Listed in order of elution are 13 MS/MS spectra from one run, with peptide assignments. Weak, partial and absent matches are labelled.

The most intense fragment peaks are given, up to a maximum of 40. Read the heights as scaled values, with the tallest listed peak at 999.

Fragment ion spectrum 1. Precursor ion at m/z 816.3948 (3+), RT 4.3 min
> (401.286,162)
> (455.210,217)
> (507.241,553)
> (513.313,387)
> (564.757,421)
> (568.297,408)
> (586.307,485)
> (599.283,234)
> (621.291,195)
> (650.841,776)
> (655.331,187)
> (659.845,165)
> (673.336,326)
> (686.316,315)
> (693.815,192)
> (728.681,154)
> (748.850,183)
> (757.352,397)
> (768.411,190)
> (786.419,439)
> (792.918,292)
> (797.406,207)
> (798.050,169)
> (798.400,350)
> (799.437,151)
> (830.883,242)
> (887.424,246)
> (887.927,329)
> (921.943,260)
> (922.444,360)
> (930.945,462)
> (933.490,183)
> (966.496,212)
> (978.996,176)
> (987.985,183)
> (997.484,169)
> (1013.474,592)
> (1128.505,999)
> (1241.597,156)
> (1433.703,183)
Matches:
1. EETLLSLFNGTIDPVMSYMTGK as its M+1 isotope (strong)
Fragment matches: 455.210 is b4-H2O, 507.241 is y9(2+), 564.757 is y10(2+), 568.297 is b5-H2O, 586.307 is b5, 599.283 is y5, 621.291 is y11(2+), 655.331 is b6-H2O, 673.336 is b6, 686.316 is y6, 748.850 is y14-NH3(2+), 757.352 is y14(2+), 768.411 is b7-H2O, 786.419 is b7, 830.883 is y15(2+), 887.424 is y16(2+), 887.927 is y16(2+) M+1, 921.943 is y17-H2O(2+), 922.444 is y17-NH3(2+), 930.945 is y17(2+), 933.490 is b8, 1013.474 is y9, 1128.505 is y10, 1241.597 is y11, 1433.703 is b13

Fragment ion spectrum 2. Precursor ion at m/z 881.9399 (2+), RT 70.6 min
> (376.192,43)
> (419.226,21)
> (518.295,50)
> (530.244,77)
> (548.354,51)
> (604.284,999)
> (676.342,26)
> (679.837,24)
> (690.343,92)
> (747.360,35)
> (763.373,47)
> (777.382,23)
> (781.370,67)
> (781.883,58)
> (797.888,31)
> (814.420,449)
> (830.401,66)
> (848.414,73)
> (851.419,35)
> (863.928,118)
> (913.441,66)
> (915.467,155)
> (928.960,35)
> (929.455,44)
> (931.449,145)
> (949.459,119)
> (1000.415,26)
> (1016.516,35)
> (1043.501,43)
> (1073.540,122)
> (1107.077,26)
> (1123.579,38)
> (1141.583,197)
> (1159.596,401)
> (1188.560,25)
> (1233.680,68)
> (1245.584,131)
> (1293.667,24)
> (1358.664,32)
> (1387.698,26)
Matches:
1. VTGFLGN(deam)GTTPIPMSNR (very strong)
Fragment matches: 376.192 is y3, 419.226 is internal TGFL, 518.295 is b5, 604.284 is y5, 679.837 is y13(2+), 690.343 is b7, 747.360 is b8, 781.883 is y15(2+), 814.420 is y7, 830.401 is b9-H2O, 848.414 is b9, 915.467 is y8, 931.449 is b10-H2O, 949.459 is b10, 1016.516 is y9, 1073.540 is y10, 1141.583 is b12-H2O, 1159.596 is b12, 1188.560 is y11, 1245.584 is y12, 1358.664 is y13, 1387.698 is b14

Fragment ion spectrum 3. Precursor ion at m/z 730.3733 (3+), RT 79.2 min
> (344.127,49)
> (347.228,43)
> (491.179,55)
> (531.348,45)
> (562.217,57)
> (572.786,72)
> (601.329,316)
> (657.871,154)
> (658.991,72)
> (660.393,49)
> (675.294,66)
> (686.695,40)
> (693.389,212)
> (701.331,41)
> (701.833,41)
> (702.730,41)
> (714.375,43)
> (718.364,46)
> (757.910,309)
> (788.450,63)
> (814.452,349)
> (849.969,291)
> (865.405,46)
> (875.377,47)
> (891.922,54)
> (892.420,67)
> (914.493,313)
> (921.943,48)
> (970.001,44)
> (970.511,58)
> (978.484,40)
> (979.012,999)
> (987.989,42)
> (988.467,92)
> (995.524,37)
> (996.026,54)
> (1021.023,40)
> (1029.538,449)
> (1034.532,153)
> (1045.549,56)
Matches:
1. MTQ(deam)EALEAIRQEQQ(deam)ALLSK (strong)
2. MTQ(deam)EALEAIRQEQ(deam)QALLSK (very weak)
Fragment matches for the first candidate: 344.127 is b3-H2O, 347.228 is y3, 491.179 is b4, 531.348 is y5, 562.217 is b5, 572.786 is b10(2+), 601.329 is y10(2+), 657.871 is y11(2+), 660.393 is y6, 675.294 is b6, 686.695 is y18(3+), 693.389 is y12(2+), 701.331 is b12(2+), 701.833 is b12(2+) M+1, 757.910 is y13(2+), 788.450 is y7, 814.452 is y14(2+), 849.969 is y15(2+), 865.405 is b15(2+), 875.377 is b8, 914.493 is y16(2+), 921.943 is b16(2+), 970.001 is y17-H2O(2+), 970.511 is y17-H2O(2+) M+1, 978.484 is b17(2+), 979.012 is y17(2+), 988.467 is b9, 1021.023 is y18-NH3(2+), 1029.538 is y18(2+), 1045.549 is y9

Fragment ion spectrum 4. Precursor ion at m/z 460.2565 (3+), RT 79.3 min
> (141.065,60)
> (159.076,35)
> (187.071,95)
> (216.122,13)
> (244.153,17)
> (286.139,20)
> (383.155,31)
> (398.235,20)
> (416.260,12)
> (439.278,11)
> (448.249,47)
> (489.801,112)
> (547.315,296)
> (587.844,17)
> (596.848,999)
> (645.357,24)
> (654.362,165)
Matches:
1. ADVDTFIAALSKK (strong)
Fragment matches: 159.076 is a2, 187.071 is b2, 286.139 is b3, 383.155 is b4-H2O, 398.235 is y11(3+), 439.278 is y8(2+), 489.801 is y9(2+), 547.315 is y10(2+), 587.844 is y11-H2O(2+), 596.848 is y11(2+), 645.357 is y12-H2O(2+), 654.362 is y12(2+)

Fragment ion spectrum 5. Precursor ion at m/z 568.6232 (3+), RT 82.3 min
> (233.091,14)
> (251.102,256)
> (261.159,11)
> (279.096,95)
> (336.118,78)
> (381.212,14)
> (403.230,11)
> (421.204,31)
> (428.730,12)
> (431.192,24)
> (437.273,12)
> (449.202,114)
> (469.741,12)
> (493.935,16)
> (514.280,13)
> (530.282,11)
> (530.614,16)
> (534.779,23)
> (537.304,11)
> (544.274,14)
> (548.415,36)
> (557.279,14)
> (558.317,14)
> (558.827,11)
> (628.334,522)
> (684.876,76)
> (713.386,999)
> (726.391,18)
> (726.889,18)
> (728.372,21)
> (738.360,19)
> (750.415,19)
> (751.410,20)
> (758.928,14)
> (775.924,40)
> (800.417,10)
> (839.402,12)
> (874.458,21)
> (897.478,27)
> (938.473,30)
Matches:
1. DYGLIDSVITSHRID (strong)
Fragment matches: 251.102 is a2, 279.096 is b2, 336.118 is b3, 403.230 is y3, 431.192 is b4-H2O, 449.202 is b4, 514.280 is y9(2+), 530.282 is y14(3+), 530.614 is y14(3+) M+1, 544.274 is b5-H2O, 628.334 is y11(2+), 684.876 is y12(2+), 713.386 is y13(2+), 728.372 is y6

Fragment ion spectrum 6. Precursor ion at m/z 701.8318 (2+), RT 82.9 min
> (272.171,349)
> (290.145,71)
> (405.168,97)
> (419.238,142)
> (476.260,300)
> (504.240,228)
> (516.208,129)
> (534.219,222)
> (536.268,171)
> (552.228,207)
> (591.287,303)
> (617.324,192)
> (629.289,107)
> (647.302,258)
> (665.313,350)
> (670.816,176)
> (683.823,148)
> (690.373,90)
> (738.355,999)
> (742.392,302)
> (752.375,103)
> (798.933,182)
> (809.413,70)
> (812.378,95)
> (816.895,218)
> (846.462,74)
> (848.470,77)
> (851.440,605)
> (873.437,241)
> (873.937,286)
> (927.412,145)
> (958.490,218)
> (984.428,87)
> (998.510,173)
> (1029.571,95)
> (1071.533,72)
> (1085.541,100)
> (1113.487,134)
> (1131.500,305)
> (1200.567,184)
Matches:
1. TTN(deam)SFIFDGFPR (very strong)
Fragment matches: 272.171 is y2, 419.238 is y3, 476.260 is y4, 534.219 is b5-H2O, 552.228 is b5, 591.287 is y5, 647.302 is b6-H2O, 665.313 is b6, 738.355 is y6, 812.378 is b7, 851.440 is y7, 927.412 is b8, 984.428 is b9, 998.510 is y8, 1085.541 is y9, 1113.487 is b10-H2O, 1131.500 is b10, 1200.567 is y10

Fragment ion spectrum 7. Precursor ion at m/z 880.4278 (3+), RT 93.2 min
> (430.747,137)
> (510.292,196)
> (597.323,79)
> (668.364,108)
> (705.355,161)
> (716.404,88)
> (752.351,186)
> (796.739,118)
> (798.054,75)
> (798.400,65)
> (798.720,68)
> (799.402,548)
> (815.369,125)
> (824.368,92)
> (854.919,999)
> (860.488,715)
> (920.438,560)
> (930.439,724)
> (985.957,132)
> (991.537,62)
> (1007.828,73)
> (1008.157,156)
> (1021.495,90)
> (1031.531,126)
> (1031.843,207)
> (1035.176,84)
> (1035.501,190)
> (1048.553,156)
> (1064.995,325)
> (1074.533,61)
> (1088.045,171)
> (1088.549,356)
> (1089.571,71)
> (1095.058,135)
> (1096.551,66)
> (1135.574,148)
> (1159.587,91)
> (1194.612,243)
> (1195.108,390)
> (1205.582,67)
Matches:
1. VEPAISAMMPQYNASGMPAFVEGIK as its M+1 isotope (strong)
Fragment matches: 430.747 is y8(2+), 510.292 is b5, 597.323 is b6, 668.364 is b7, 799.402 is b8, 854.919 is y16(2+), 860.488 is y8, 920.438 is y17(2+), 930.439 is b9, 985.957 is y18(2+), 991.537 is y9, 1031.531 is y10-NH3, 1048.553 is y10, 1064.995 is y20(2+), 1135.574 is y11, 1205.582 is y23(2+)

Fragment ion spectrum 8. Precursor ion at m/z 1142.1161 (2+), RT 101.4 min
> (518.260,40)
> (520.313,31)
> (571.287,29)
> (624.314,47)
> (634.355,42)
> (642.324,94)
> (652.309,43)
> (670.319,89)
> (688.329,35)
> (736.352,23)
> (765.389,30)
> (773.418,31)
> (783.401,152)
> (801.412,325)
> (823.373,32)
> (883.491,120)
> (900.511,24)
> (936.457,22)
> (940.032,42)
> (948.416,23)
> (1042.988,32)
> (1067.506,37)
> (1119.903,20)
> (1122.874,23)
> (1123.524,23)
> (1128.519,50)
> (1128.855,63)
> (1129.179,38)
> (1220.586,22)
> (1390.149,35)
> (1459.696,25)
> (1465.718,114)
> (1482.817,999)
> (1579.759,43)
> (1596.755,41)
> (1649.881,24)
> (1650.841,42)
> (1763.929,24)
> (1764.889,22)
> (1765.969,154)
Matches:
1. FAAN(deam)LPSVPPDELALLNPYLK (strong)
Fragment matches: 518.260 is b5, 520.313 is y4, 634.355 is y5, 773.418 is a8, 783.401 is b8-H2O, 801.412 is b8, 883.491 is y16(2+), 940.032 is y17(2+), 1482.817 is y13, 1649.881 is b16, 1763.929 is b17, 1765.969 is y16

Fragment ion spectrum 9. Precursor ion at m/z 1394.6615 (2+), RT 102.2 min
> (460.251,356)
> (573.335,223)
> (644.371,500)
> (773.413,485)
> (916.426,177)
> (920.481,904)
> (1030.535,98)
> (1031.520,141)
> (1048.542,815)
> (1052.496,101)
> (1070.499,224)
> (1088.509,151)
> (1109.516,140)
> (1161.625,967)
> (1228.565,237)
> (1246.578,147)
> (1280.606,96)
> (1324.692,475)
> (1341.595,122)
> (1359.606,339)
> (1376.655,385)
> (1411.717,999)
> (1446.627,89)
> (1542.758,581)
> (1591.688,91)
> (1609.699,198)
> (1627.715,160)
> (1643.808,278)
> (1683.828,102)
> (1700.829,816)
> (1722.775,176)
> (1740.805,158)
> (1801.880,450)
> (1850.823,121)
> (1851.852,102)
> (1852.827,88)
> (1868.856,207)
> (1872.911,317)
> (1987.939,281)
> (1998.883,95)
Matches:
1. IDQTLTQ(deam)DATGTMSYLQFEALGLDR (moderate)
2. IDQ(deam)TLTQDATGTMSYLQFEALGLDR (very weak)
Fragment matches for the first candidate: 460.251 is y4, 573.335 is y5, 644.371 is y6, 773.413 is y7, 916.426 is b8, 920.481 is y8, 1030.535 is y9-H2O, 1031.520 is y9-NH3, 1048.542 is y9, 1070.499 is b10-H2O, 1088.509 is b10, 1109.516 is y20(2+), 1161.625 is y10, 1228.565 is b12-H2O, 1246.578 is b12, 1280.606 is y23(2+), 1324.692 is y11, 1359.606 is b13-H2O, 1411.717 is y12, 1446.627 is b14-H2O, 1542.758 is y13, 1609.699 is b15-H2O, 1627.715 is b15, 1643.808 is y14, 1700.829 is y15, 1722.775 is b16-H2O, 1740.805 is b16, 1801.880 is y16, 1868.856 is b17, 1872.911 is y17, 1987.939 is y18, 1998.883 is b18-NH3

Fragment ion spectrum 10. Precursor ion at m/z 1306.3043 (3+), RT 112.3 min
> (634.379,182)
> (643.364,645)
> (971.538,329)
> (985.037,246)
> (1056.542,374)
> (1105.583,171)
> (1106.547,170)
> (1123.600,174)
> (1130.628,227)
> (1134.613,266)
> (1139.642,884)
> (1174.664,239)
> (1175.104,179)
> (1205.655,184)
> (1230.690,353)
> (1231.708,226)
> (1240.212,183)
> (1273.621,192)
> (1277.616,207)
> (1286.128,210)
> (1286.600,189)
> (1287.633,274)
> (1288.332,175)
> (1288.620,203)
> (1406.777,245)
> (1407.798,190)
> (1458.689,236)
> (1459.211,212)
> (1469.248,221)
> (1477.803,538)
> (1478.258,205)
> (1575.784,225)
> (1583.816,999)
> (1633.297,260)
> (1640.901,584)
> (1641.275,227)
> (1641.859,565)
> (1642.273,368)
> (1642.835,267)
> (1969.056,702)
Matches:
1. ENN(deam)IYDPDQKYGEGVLVVGSEDLFKEINDSLLSSK as its M+1 isotope (very weak)
2. ENNIYDPDQKYGEGVLVVGSEDLFKEINDSLLSSK as its M+2 isotope (very weak)
3. EN(deam)NIYDPDQKYGEGVLVVGSEDLFKEINDSLLSSK as its M+1 isotope (very weak)
Fragment matches for the first candidate: 634.379 is y6, 1105.583 is y10, 1469.248 is y27-NH3(2+), 1583.816 is y29(2+)

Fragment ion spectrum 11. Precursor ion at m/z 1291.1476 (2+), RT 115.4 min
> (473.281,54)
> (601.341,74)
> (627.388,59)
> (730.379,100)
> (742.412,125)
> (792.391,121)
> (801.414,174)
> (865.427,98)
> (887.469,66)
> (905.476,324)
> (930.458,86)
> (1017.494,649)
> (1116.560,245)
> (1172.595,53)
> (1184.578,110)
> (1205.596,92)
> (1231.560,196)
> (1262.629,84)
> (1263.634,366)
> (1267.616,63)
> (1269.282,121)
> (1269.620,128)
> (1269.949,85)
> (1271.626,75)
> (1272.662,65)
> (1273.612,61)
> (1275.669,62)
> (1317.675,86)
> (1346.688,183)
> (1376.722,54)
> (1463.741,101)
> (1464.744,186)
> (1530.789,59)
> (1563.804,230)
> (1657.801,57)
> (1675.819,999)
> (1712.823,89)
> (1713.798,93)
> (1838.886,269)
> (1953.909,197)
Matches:
1. VLGMLLDYPDSLFVSEAEQLANR as its M+1 isotope (strong)
Fragment matches: 473.281 is y4, 601.341 is y5, 627.388 is b6, 730.379 is y6, 742.412 is b7, 801.414 is y7, 887.469 is b8-H2O, 905.476 is b8, 930.458 is y8, 1017.494 is y9, 1116.560 is y10, 1184.578 is y21(2+), 1263.634 is y11, 1317.675 is b12, 1376.722 is y12, 1463.741 is y13, 1464.744 is b13, 1563.804 is b14, 1657.801 is y15-H2O, 1675.819 is y15, 1838.886 is y16, 1953.909 is y17

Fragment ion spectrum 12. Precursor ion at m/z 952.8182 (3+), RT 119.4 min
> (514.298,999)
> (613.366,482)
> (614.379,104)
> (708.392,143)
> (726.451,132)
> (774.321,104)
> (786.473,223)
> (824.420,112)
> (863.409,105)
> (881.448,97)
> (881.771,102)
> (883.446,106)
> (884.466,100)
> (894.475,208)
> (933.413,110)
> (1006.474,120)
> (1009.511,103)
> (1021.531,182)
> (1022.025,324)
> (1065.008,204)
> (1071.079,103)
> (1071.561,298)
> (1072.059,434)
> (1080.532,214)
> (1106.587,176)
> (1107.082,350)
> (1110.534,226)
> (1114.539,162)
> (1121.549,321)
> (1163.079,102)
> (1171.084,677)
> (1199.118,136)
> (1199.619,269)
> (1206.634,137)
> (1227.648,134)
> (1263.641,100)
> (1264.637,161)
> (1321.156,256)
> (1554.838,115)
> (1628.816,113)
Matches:
1. EAVAGGADIVLLDNMSAPMMAALVPELR as its M+2 isotope (weak)
Fragment matches: 514.298 is y4, 613.366 is y5, 726.451 is y6, 883.446 is b10, 1206.634 is b13-H2O, 1227.648 is y11

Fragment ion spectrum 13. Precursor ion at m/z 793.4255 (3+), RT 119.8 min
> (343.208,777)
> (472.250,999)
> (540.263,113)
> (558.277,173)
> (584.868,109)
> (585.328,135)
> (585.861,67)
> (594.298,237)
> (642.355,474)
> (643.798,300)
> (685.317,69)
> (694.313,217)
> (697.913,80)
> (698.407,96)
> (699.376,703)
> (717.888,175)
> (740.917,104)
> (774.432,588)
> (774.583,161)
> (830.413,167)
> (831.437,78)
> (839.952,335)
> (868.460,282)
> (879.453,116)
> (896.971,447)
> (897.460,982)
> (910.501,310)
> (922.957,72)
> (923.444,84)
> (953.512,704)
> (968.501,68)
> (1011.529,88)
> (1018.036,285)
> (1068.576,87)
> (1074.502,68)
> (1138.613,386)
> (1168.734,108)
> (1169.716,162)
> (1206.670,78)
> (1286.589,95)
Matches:
1. EILSDPEIPLVVELMGGLEPAR as its M+1 isotope (strong)
Fragment matches: 343.208 is y3, 472.250 is y4, 540.263 is b5-H2O, 558.277 is b5, 585.328 is y5, 642.355 is y6, 699.376 is y7, 740.917 is y14(2+), 830.413 is y8, 879.453 is b8-H2O, 897.460 is b8, 910.501 is y17(2+), 1011.529 is y19(2+), 1206.670 is b11

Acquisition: Protease for the digest: trypsin. The measurements used LTQ Orbitrap Velos as the mass spectrometer and CID for fragmentation.